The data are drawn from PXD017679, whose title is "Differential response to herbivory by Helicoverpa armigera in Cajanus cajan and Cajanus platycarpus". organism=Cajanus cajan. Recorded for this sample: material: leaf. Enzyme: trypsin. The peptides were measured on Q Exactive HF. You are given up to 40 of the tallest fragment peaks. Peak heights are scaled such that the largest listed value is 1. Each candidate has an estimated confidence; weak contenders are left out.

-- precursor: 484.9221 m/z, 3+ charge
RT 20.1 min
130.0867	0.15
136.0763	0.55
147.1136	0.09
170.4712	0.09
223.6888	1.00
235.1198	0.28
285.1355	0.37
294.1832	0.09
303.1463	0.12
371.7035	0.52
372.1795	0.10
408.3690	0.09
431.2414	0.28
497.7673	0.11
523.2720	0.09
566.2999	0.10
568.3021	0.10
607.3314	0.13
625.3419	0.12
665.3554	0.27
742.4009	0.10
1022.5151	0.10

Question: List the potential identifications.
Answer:
1. EKRPNYPHHFK, firm

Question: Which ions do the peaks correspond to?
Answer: 147.1136 y1; 294.1832 y2; 431.2414 y3; 568.3021 y4; 665.3554 y5; 625.3419 b5; 1022.5151 b8; 130.0867 y1-NH3; 607.3314 b5-H2O; 372.1795 internal PHH; 136.0763 Y immonium

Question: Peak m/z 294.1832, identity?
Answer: m/z 294.1832 represents y2, namely the last 2 residues (FK), charge 1+.